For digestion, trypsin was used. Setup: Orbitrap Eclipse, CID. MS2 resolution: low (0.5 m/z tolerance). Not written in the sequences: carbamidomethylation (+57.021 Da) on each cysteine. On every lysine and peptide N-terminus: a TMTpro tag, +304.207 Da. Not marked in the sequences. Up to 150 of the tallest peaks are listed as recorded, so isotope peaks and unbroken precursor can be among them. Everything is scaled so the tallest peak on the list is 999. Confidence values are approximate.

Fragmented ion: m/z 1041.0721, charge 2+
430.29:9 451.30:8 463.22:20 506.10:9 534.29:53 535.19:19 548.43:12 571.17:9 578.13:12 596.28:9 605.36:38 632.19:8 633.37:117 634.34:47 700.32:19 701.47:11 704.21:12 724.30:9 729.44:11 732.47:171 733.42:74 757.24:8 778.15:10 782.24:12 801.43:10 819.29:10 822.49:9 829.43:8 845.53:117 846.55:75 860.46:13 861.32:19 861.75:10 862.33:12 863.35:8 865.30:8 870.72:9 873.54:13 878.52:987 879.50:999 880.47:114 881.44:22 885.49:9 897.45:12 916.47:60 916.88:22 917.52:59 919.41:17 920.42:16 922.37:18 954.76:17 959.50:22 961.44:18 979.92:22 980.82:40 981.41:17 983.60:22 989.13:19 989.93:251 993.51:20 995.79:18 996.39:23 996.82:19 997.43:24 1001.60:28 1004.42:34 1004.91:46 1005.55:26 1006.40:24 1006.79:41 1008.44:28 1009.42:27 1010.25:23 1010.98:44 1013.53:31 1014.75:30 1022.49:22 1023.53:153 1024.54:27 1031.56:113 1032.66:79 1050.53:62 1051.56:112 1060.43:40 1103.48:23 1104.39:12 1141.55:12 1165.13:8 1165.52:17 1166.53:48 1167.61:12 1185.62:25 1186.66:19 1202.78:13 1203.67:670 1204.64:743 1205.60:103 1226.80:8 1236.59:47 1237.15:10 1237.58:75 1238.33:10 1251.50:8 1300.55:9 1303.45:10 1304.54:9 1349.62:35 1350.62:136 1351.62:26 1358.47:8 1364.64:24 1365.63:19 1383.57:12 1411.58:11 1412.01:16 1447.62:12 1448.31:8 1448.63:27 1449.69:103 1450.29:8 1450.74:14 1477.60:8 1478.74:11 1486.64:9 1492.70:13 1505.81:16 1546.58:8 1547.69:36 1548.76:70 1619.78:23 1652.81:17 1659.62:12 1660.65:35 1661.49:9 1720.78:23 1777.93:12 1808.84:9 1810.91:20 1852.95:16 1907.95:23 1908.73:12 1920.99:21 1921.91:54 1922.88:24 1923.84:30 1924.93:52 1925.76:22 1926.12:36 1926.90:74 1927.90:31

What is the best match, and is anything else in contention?
GTAVVLADGDPGFFGVVR
P(correct): 0.98
Could also be: none

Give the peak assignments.
b3	534.29
b3+i	535.19
a4	605.36
b4	633.37
b4+i	634.34
b5	732.47
b5+i	733.42
b6	845.53
b6+i	846.55
y8	878.52
b7	916.47
y9	993.51
b8-H2O	1013.53
b8	1031.56
b8+i	1032.66
y10	1050.53
b10-H2O	1185.62
b10-H2O+i	1186.66
b10	1203.67
y12	1236.59
y13	1349.62

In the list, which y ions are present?
y8, y9, y10, y12 and y13.

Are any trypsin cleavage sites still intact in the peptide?
The peptide contains none.

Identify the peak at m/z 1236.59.
mz=1236.59; ion=y12; description=the last 12 residues (ADGDPGFFGVVR), charge 1+